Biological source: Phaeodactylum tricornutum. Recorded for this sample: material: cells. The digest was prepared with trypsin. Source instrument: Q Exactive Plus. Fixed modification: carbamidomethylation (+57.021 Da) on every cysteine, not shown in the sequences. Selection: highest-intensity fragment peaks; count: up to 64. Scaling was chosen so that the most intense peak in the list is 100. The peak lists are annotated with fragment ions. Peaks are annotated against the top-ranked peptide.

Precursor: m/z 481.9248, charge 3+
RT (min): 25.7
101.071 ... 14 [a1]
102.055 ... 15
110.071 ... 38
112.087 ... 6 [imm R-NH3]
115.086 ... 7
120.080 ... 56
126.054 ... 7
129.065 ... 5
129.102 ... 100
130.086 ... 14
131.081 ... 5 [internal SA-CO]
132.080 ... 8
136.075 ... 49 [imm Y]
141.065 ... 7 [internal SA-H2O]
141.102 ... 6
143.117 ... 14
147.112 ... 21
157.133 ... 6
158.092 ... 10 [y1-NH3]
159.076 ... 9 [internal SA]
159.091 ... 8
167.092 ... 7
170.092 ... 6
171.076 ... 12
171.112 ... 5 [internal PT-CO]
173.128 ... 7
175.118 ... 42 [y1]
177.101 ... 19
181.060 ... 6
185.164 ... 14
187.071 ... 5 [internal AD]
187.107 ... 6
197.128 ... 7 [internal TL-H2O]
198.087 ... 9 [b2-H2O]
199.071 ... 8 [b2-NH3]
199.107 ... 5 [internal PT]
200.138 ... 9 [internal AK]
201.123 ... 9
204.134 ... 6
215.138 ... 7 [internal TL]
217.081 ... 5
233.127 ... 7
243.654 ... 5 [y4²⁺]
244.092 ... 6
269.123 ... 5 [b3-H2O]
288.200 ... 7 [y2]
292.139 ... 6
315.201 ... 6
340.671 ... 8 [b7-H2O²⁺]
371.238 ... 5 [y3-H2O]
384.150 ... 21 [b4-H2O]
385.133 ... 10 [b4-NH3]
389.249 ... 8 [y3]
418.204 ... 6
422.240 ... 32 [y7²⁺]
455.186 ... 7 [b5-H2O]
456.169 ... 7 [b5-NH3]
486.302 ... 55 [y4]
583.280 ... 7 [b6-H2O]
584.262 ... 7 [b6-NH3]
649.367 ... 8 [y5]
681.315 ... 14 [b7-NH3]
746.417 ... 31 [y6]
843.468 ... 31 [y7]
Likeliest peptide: QSADAKPPYPTLR 99%
Mods: none | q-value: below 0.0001 | Protein match: Uncharacterized protein (PTTT1_LOCUS12841, A0A8J9S5K0) | Position in protein: 161-173 | Taxon: Phaeodactylum tricornutum | Measured neutral mass: 1442.753 Da | Residues whose order the peaks leave open: Q1-K6